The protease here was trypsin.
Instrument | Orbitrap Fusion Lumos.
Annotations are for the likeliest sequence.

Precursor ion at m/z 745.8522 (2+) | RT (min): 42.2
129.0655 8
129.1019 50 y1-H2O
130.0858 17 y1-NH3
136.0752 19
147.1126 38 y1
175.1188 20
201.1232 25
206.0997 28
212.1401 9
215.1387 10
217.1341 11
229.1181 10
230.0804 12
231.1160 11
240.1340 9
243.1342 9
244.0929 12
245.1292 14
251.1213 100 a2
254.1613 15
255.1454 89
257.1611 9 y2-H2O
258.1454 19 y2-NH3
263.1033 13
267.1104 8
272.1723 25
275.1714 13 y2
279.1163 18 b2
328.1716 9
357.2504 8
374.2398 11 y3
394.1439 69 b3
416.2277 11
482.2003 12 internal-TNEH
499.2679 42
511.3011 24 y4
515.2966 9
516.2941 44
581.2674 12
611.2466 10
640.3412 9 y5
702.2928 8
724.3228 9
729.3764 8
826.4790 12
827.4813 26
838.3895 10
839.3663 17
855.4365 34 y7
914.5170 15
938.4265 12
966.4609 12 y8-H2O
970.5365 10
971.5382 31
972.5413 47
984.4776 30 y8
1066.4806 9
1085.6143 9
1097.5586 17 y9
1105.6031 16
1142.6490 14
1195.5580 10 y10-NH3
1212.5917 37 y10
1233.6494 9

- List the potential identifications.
  - MFDLETNEHVQK, secure, 99%

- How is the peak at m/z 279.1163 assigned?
  The peak at m/z 279.1163 belongs to b2, i.e. the first 2 residues (MF), charge 1+.

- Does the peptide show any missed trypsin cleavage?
  None present.

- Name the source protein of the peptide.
  A-type potassium channel modulatory protein DPP6 (DPP6, A0A6J2BLG0), residues 572 to 583.